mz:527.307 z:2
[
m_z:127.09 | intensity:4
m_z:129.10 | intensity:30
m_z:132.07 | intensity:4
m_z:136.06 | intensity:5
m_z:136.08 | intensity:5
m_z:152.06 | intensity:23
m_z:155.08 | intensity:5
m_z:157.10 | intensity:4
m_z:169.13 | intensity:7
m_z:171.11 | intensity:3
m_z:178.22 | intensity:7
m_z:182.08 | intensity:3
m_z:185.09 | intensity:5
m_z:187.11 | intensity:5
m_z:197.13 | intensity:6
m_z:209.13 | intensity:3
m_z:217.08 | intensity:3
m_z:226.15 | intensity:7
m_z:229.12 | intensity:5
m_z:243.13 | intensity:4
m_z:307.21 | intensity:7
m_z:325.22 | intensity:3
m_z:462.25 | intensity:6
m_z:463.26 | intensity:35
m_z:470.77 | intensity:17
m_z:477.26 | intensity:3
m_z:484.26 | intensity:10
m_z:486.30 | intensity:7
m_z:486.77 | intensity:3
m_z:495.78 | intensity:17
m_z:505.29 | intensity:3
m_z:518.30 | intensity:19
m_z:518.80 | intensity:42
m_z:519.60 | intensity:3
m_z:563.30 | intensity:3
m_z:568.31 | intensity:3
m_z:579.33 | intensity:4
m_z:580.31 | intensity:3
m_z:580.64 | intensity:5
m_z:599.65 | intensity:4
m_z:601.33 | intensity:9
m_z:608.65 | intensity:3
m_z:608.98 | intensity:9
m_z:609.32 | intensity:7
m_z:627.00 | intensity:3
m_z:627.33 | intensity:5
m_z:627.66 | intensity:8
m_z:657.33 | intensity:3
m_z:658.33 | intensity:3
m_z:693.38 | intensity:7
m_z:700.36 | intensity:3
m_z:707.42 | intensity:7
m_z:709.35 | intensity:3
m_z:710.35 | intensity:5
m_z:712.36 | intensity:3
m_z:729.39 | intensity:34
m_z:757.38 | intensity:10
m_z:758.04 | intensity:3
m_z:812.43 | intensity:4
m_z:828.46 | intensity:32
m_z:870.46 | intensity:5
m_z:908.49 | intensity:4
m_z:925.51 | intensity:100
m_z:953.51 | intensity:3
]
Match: KPVQDRPTL (confident, 99%)
Modifications: none
Calculated monoisotopic mass: 1052.5978 Da
Matched intensity: 53%
Bonds covered: 5 of 8
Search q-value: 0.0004
From protein: 4-hydroxyphenylpyruvate dioxygenase (HPD, P32754)
Organism: Homo sapiens
Fragment matches:
[
m_z:127.09 | intensity:4 | assignment:unassigned
m_z:129.10 | intensity:30 | assignment:unassigned
m_z:132.07 | intensity:4 | assignment:unassigned
m_z:136.06 | intensity:5 | assignment:unassigned
m_z:136.08 | intensity:5 | assignment:unassigned
m_z:152.06 | intensity:23 | assignment:unassigned
m_z:155.08 | intensity:5 | assignment:unassigned
m_z:157.10 | intensity:4 | assignment:unassigned
m_z:169.13 | intensity:7 | assignment:PV-CO internal
m_z:171.11 | intensity:3 | assignment:unassigned
m_z:178.22 | intensity:7 | assignment:unassigned
m_z:182.08 | intensity:3 | assignment:unassigned
m_z:185.09 | intensity:5 | assignment:unassigned
m_z:187.11 | intensity:5 | assignment:unassigned
m_z:197.13 | intensity:6 | assignment:PV internal
m_z:209.13 | intensity:3 | assignment:b2-NH3
m_z:217.08 | intensity:3 | assignment:unassigned
m_z:226.15 | intensity:7 | assignment:b2
m_z:229.12 | intensity:5 | assignment:unassigned
m_z:243.13 | intensity:4 | assignment:unassigned
m_z:307.21 | intensity:7 | assignment:b3-H2O
m_z:325.22 | intensity:3 | assignment:b3
m_z:462.25 | intensity:6 | assignment:unassigned
m_z:463.26 | intensity:35 | assignment:y8++
m_z:470.77 | intensity:17 | assignment:unassigned
m_z:477.26 | intensity:3 | assignment:unassigned
m_z:484.26 | intensity:10 | assignment:unassigned
m_z:486.30 | intensity:7 | assignment:y4
m_z:486.77 | intensity:3 | assignment:unassigned
m_z:495.78 | intensity:17 | assignment:unassigned
m_z:505.29 | intensity:3 | assignment:unassigned
m_z:518.30 | intensity:19 | assignment:precursor-H2O++
m_z:518.80 | intensity:42 | assignment:precursor-NH3++
m_z:519.60 | intensity:3 | assignment:unassigned
m_z:563.30 | intensity:3 | assignment:unassigned
m_z:568.31 | intensity:3 | assignment:b5
m_z:579.33 | intensity:4 | assignment:unassigned
m_z:580.31 | intensity:3 | assignment:unassigned
m_z:580.64 | intensity:5 | assignment:unassigned
m_z:599.65 | intensity:4 | assignment:unassigned
m_z:601.33 | intensity:9 | assignment:y5
m_z:608.65 | intensity:3 | assignment:unassigned
m_z:608.98 | intensity:9 | assignment:unassigned
m_z:609.32 | intensity:7 | assignment:unassigned
m_z:627.00 | intensity:3 | assignment:unassigned
m_z:627.33 | intensity:5 | assignment:unassigned
m_z:627.66 | intensity:8 | assignment:unassigned
m_z:657.33 | intensity:3 | assignment:unassigned
m_z:658.33 | intensity:3 | assignment:unassigned
m_z:693.38 | intensity:7 | assignment:unassigned
m_z:700.36 | intensity:3 | assignment:unassigned
m_z:707.42 | intensity:7 | assignment:unassigned
m_z:709.35 | intensity:3 | assignment:unassigned
m_z:710.35 | intensity:5 | assignment:unassigned
m_z:712.36 | intensity:3 | assignment:y6-NH3
m_z:729.39 | intensity:34 | assignment:y6
m_z:757.38 | intensity:10 | assignment:unassigned
m_z:758.04 | intensity:3 | assignment:unassigned
m_z:812.43 | intensity:4 | assignment:unassigned
m_z:828.46 | intensity:32 | assignment:y7
m_z:870.46 | intensity:5 | assignment:unassigned
m_z:908.49 | intensity:4 | assignment:y8-NH3
m_z:925.51 | intensity:100 | assignment:y8
m_z:953.51 | intensity:3 | assignment:unassigned
]

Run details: Taxonomy: Homo sapiens. The sample: extract: HLA-I bound peptides (immunoprecipitation). No protease step here; the peptides were measured undigested. Precursors were fragmented using HCD; instrument: Orbitrap Fusion Lumos.